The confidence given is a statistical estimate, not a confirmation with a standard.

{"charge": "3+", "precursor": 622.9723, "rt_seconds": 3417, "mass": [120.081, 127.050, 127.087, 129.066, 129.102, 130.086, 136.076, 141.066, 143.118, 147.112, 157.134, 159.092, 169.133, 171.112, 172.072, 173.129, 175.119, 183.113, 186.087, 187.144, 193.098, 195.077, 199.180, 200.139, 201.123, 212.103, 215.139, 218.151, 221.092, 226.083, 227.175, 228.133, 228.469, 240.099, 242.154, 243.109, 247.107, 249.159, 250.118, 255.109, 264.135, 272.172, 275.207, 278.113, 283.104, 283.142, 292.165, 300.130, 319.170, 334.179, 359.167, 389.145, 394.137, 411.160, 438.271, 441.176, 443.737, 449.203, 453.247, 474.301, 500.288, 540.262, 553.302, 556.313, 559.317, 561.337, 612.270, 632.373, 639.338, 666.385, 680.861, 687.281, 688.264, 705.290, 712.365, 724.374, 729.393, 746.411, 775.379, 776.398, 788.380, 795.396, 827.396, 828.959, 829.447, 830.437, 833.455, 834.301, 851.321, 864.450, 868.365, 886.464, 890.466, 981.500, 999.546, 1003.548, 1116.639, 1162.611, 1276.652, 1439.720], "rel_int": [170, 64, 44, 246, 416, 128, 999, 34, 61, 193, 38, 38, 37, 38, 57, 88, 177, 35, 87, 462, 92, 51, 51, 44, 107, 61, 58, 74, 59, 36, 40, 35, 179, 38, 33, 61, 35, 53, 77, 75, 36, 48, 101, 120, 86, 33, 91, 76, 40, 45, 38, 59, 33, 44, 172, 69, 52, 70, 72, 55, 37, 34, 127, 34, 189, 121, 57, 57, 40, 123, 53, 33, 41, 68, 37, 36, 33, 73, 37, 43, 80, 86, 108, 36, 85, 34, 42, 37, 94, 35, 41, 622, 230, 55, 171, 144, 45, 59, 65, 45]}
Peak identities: {"b2": 129.066, "y1-H2O": 129.102, "y1-NH3": 130.086, "immonium Y": 136.076, "int IG-CO": 143.118, "y1": 147.112, "int IG": 171.112, "int GN": 172.072, "b3": 186.087, "int GY-CO": 193.098, "int GY": 221.092, "int NQ": 243.109, "int YN-CO": 250.118, "y2": 275.207, "int YN": 278.113, "b4-NH3": 283.104, "int YK": 292.165, "b4": 300.130, "int YIG": 334.179, "b5-NH3": 411.160, "y3": 438.271, "int YNY": 441.176, "y7²⁺": 443.737, "int GYLD": 449.203, "y4": 553.302, "y5": 666.385, "b7-H2O": 687.281, "b7-NH3": 688.264, "b7": 705.290, "y12-H2O²⁺": 775.379, "y6": 829.447, "b8-NH3": 851.321, "b8": 868.365, "y7": 886.464, "y8": 999.546, "y9": 1162.611, "y10": 1276.652, "y11": 1439.720}
Matches:
1. GAGNQYNYIGYLDYKK, probability 99%
Mods: none
Chemical formula: C86H123N21O26
Theoretical neutral mass: 1865.8948 Da
Explained intensity: 54%
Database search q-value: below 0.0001
Source protein: Glycosyltransferase 8 domain-containing protein 1 (GLT8D1, Q68CQ7)
Protein's organism: Homo sapiens
Precursor neutral mass: 1865.895 Da
Stretches of unproven order: G1-A2

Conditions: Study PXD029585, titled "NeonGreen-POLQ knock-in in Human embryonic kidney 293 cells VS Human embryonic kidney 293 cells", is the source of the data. Organism: Homo sapiens. Sample details: strain: HEK-293T; material: nuclear extract; extract: mNeonGreen-Trap immunoprecipitation. The peptides come from proteins digested with trypsin. The peptide ions were fragmented by HCD; the mass spectrometer was Orbitrap Exploris 480.